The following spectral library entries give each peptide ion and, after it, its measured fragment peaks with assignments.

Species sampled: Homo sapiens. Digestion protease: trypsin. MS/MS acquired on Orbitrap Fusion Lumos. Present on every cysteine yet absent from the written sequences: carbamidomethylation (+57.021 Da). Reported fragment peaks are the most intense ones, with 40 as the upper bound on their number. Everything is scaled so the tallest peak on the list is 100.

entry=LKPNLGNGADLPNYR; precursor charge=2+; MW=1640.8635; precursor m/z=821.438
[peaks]
- 136.075 25 = Imm-Y
- 147.552 12
- 175.119 40 = y1
- 187.070 11 = int(AD)
- 195.442 12
- 197.552 14
- 212.102 93 = int(PN)
- 214.119 14
- 238.199 13
- 271.945 15
- 299.138 24
- 325.187 29 = int(PNL)
- 549.277 61 = y4
- 662.361 100 = y5
- 663.356 23
- 697.384 20
- 700.849 61 = y13^2+
- 734.357 31
- 739.337 16
- 805.398 21
- 835.419 21
- 844.414 82
- 865.485 30 = b9
- 880.008 17
- 905.451 33 = y8
- 968.460 35
- 973.442 17
- 1019.484 27 = y9
- 1020.503 28
- 1076.507 87 = y10
- 1087.507 48
- 1131.536 16
- 1188.542 23
- 1189.599 49 = y11
- 1200.584 27
- 1317.600 18
- 1400.688 74 = y13
- 1430.681 22
Assignment confidence: 99%

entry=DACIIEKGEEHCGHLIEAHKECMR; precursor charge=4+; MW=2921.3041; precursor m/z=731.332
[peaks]
- 159.076 22 = a2
- 175.118 16 = y1
- 178.194 24
- 187.070 23 = b2
- 246.127 20 = int(CI-CO)
- 274.119 16 = int(CI)
- 313.189 24
- 332.145 49
- 347.102 72 = b3
- 369.179 21
- 398.277 15
- 430.696 15 = y6^2+
- 466.209 15 = y7^2+
- 519.221 16
- 595.233 26 = y4
- 684.815 20 = y22^4+
- 685.065 15 = y22^4+ 13C
- 685.324 22
- 698.647 23
- 723.332 37 = y5
- 727.076 16 = precursor-NH3^4+
- 741.008 17 = y18^3+
- 741.344 38 = y18^3+ 13C
- 778.013 26
- 784.017 28 = y19^3+
- 784.682 25
- 820.881 24 = y13^2+
- 821.713 47 = y20^3+
- 859.406 29 = y21^3+
- 860.078 28
- 860.395 32 = y6
- 889.402 17 = y14^2+
- 972.438 37
- 996.444 16 = b17^2+
- 1025.524 24
- 1036.436 100
- 1046.956 28 = y17^2+
- 1060.456 25 = y8
- 1173.554 16 = y9
- 1175.515 15 = y19^2+
Assignment confidence: 99%

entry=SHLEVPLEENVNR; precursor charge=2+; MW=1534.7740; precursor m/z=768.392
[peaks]
- 129.102 11
- 136.075 6
- 147.112 11
- 175.118 15 = y1
- 178.221 8
- 181.061 8
- 197.103 7 = a2
- 199.072 7
- 208.072 8
- 216.097 64
- 225.098 60 = b2
- 295.134 5
- 303.181 7
- 329.181 12
- 338.181 29 = b3
- 346.208 7
- 417.224 8
- 439.230 10 = a4
- 467.224 32 = b4
- 505.747 6
- 564.287 10
- 566.291 18 = b5
- 631.313 6 = y5
- 672.330 27 = b12-H2O^2+
- 692.345 11
- 820.402 20
- 922.434 8
- 951.448 30
- 970.492 100 = y8
- 1022.485 11
- 1062.476 11
- 1069.553 28 = y9
- 1079.501 83
- 1190.534 7
- 1198.607 31 = y10
- 1199.583 15
- 1207.562 36
- 1261.606 9
- 1311.678 28 = y11
- 1320.648 18
Assignment confidence: 99%